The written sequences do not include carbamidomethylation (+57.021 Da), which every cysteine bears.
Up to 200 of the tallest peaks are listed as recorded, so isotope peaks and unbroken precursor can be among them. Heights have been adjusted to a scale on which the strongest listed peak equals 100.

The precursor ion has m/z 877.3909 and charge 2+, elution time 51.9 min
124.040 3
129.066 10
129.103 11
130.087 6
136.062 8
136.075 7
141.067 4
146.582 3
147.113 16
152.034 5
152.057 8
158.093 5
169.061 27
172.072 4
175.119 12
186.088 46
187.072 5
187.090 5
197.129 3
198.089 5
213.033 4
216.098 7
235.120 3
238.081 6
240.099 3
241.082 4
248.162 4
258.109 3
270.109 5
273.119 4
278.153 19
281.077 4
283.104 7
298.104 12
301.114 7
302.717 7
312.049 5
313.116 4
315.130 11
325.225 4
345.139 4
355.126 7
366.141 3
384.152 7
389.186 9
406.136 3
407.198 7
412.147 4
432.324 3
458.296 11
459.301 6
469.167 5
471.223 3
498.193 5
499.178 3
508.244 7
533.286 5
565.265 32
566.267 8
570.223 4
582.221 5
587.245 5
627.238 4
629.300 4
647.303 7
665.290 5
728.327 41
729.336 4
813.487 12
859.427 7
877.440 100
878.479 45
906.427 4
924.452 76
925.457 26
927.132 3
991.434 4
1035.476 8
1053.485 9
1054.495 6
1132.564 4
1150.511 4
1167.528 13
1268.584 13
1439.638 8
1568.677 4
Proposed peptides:
- GQEGNTNEPVYGTEMK	99%
Molecular formula: C72H112N20O29S
Matched intensity: 60%
Backbone bonds with an ion: 12 of 15
Protein match: Insulin-degrading enzyme (CELE_F44E7.4, O16249)
Location: 509-524
Measured neutral mass: 1752.767 Da
Residues whose order the peaks leave open: G1-Q2, G4-N5, P9-V10
Peak labels: 924.452 y8, 186.088 b2, 728.327 y6, 565.265 y5, 169.061 b2-NH3, 925.457 y8 iso1, 278.153 y2, 147.113 y1, 1268.584 y11, 1167.528 y10, 298.104 b3-NH3, 315.130 b3, 129.103 y1-H2O, 389.186 y3-H2O, 1053.485 y9, 1035.476 y9-H2O, 1439.638 y13, 566.267 y5 iso1, 407.198 y3, 355.126 b4-NH3, 301.114 internal EGN, 647.303 internal PVYGTE, 508.244 y4, 283.104 internal EGN-H2O, 216.098 internal NT, 136.075 imm. Y, 1054.495 y9 iso1, 130.087 y1-NH3, 158.093 a2, 587.245 b6, 469.167 b5-NH3, 187.072 internal EG, 187.090 b2 iso1, 198.089 internal NT-H2O, 729.336 y6 iso1, 172.072 internal GN, 273.119 internal GNT, 1150.511 y10-NH3, 906.427 y8-H2O, 345.139 internal TNE, 1568.677 y14, 570.223 b6-NH3, 240.099 internal QE-H2O, 197.129 internal PV, 258.109 internal QE

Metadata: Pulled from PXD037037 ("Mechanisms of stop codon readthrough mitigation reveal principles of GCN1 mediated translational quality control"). Species in the dataset: Caenorhabditis elegans and Homo sapiens. The enzyme used for digestion was trypsin. MS/MS on Q Exactive HF, fragmentation by HCD.